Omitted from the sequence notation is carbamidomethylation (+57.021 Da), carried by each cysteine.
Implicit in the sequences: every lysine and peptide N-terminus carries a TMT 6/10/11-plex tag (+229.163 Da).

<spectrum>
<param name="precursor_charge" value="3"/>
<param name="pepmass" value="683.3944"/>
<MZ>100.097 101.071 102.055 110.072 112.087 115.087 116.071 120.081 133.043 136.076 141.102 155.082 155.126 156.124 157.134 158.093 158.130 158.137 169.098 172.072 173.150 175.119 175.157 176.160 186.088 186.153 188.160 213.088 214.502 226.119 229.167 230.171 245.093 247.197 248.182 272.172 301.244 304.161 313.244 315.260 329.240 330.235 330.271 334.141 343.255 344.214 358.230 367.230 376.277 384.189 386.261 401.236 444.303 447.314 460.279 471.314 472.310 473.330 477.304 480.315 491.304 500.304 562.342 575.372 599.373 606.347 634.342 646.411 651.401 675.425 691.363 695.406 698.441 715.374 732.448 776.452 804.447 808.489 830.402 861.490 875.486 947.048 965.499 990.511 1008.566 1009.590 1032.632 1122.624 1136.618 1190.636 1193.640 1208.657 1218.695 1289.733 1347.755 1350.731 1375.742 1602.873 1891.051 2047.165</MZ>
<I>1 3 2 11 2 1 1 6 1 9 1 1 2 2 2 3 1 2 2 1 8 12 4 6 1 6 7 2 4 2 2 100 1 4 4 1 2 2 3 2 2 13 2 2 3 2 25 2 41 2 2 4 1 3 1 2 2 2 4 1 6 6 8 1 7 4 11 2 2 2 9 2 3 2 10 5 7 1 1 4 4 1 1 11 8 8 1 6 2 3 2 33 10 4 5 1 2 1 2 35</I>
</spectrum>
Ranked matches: {"NGVVVLDNSGKNAFR": 0.90}
PTMs: only the fixed ones; Molecular formula: C84[13C]8H152N24[15N]2O26; Error: +1.6 ppm; Explained intensity: 27%; Backbone bonds with an ion: 7 of 14; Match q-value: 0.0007; Organism: Homo sapiens
Matched peaks: 175.119 (y1) | 1122.624 (y8) | 1350.731 (y10) | 344.214 (b1) | 401.236 (b2) | 500.304 (b3) | 599.373 (b4) | 698.441 (b5) | 158.093 (y1-NH3) | 472.310 (a3) | 112.087 (Imm-R-NH3) | 120.081 (Imm-F) | 230.171 (cleaved tag)

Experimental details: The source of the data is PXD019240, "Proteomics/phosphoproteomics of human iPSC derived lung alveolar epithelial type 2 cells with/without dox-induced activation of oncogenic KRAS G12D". The sample material stems from Homo sapiens. Tryptic digestion, TMT 10-plex labelling of eight samples, pooling, basic reversed-phase HPLC into 12 fractions; each fraction analysed directly for proteome and after phosphopeptide enrichment; HCD on Q Exactive HF-X; MaxQuant/Andromeda peak lists. Protease used: trypsin. MS instrument: Q Exactive HF-X. Note that fragments of known charge are reported as if singly charged.